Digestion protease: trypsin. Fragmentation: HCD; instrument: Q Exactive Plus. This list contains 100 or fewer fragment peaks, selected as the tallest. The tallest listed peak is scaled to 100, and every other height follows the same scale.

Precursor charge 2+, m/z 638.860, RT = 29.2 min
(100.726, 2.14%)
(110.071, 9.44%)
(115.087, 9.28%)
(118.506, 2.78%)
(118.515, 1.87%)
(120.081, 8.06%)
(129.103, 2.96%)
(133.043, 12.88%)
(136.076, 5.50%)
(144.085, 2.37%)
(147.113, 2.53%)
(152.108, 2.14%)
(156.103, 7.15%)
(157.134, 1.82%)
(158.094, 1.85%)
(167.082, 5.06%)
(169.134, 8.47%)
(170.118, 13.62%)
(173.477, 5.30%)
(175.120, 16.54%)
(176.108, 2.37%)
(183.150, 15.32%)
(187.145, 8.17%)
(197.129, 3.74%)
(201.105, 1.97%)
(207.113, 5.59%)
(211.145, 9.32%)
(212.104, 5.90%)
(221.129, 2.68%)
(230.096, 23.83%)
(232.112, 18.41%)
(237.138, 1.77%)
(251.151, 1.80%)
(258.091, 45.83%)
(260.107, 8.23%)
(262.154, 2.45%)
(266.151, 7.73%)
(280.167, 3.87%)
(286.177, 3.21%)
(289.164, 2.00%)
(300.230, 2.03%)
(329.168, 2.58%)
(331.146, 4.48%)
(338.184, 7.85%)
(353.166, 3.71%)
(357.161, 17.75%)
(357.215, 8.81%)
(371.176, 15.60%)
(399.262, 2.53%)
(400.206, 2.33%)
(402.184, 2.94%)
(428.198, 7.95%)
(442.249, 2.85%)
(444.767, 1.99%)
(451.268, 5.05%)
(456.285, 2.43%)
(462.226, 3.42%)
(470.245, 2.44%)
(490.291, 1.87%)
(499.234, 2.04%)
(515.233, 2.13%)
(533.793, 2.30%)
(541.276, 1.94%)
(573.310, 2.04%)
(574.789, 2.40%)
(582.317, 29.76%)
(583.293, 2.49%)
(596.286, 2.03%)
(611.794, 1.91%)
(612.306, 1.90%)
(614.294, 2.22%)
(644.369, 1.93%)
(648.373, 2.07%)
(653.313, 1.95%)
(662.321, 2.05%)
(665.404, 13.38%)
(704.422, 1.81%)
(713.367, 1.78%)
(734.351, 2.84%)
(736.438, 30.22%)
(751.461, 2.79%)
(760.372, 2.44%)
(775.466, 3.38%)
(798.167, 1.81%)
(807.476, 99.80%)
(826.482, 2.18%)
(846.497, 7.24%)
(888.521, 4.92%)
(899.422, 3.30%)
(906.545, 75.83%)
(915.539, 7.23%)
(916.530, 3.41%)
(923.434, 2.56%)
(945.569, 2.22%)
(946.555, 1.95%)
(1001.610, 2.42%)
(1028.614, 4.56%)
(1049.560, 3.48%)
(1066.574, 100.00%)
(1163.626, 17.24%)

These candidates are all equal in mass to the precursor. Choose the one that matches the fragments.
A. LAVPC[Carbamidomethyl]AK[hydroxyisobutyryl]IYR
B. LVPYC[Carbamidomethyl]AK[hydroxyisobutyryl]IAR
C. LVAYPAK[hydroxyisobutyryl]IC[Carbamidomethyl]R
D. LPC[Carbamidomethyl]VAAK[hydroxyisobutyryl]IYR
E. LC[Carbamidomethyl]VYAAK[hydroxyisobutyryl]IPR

LPC[Carbamidomethyl]VAAK[hydroxyisobutyryl]IYR, labeled D. b and y ions matched: 9 for A, 3 for B, 3 for C, 15 for D and 3 for E.

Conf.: 0.90
Peak assignments: 175.120 (y1), 338.184 (y2), 451.268 (y3), 665.404 (y4), 736.438 (y5), 807.476 (y6), 906.545 (y7), 1066.574 (y8), 533.793 (y8²⁺), 1163.626 (y9), 582.317 (y9²⁺), 211.145 (b2), 371.176 (b3), 470.245 (b4), 541.276 (b5), 158.094 (y1-NH3), 648.373 (y4-NH3), 353.166 (b3-H2O), 183.150 (a2), 442.249 (a4), 230.096 (internal PC[Carbamidomethyl]-CO), 232.112 (internal C[Carbamidomethyl]V-CO), 258.091 (internal PC[Carbamidomethyl]), 260.107 (internal C[Carbamidomethyl]V), 286.177 (internal AK[hydroxyisobutyryl]), 331.146 (internal C[Carbamidomethyl]VA), 357.161 (internal PC[Carbamidomethyl]V), 357.215 (internal AAK[hydroxyisobutyryl]), 399.262 (internal AK[hydroxyisobutyryl]I), 402.184 (internal C[Carbamidomethyl]VAA), 428.198 (internal PC[Carbamidomethyl]VA), 456.285 (internal VAAK[hydroxyisobutyryl]), 499.234 (internal PC[Carbamidomethyl]VAA), 713.367 (internal PC[Carbamidomethyl]VAAK[hydroxyisobutyryl]), 133.043 (immonium C(cam)), 136.076 (immonium Y)